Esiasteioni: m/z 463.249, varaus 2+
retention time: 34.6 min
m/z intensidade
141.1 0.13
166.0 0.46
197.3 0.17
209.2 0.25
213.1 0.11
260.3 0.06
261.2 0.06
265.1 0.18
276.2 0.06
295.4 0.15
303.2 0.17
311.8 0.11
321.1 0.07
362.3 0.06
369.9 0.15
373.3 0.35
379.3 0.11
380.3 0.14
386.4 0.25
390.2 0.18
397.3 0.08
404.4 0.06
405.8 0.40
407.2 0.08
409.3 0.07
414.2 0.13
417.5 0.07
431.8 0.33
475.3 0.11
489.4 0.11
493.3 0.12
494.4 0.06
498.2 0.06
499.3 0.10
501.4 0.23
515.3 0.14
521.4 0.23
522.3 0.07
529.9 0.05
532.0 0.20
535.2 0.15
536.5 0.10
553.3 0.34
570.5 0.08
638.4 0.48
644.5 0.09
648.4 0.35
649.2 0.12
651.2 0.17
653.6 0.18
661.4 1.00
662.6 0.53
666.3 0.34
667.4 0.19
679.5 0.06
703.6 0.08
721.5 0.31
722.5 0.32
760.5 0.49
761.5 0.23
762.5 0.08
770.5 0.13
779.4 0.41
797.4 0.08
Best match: [+27.9949]-HVC[+57.0215]GALLK - 90%
PTMs: formylation on the N-terminus and carbamidomethylation on C3
Theoretical neutral mass: 924.4851 Da
Intensity explained: 40%
Source protein: Afamin (AFM, P43652)
Protein's organism: Homo sapiens
Measured neutral mass: 924.483 Da
Residues the ladder does not order: G4-A5
Assigned peaks: {"260.3": "y2+", "373.3": "y3+", "501.4": "y5+", "661.4": "y6+", "760.5": "y7+", "166.0": "b1+", "265.1": "b2+", "553.3": "b5+", "666.3": "b6+", "779.4": "b7+", "407.2": "b3-H2O+", "535.2": "b5-H2O+", "397.3": "a3+", "662.6": "y6+ isotope", "667.4": "b6+ isotope"}

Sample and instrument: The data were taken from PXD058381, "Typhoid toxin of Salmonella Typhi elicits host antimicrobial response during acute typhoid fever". Species: Homo sapiens. The sample: material: blood plasma, immunodepleted of 14 abundant proteins. Protein digestion was performed with trypsin. Spectra were acquired by CID fragmentation; the instrument was LTQ Orbitrap Elite. Expect fragment mass errors of up to 0.5 m/z.